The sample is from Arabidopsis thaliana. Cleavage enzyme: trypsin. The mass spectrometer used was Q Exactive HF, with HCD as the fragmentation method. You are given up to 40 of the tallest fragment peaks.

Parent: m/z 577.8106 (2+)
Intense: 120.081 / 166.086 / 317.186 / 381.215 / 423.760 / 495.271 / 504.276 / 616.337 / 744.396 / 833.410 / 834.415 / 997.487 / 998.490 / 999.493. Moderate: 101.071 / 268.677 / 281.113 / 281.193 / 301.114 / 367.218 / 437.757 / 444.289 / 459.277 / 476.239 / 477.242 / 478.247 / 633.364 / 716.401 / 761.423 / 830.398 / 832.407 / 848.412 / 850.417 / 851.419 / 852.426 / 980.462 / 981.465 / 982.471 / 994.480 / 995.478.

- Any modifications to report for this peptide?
  Yes, it bears a TMTpro tag on the N-terminus.

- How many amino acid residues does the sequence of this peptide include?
  7 residues.

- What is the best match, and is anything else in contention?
  (+304.21)-RGDQLDF (good)

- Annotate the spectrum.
  166.086 -> y1; 281.113 -> y2; 633.364 -> b3; 761.423 -> b4; 381.215 -> b4^2+; 437.757 -> b5^2+; 495.271 -> b6^2+; 616.337 -> b3-NH3; 744.396 -> b4-NH3; 301.114 -> int GDQ; 101.071 -> immonium Q; 120.081 -> immonium F

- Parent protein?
  Cytochrome b6-f complex subunit 5 (petG, P56775), residues 31 to 37.

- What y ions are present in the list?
  y1 and y2.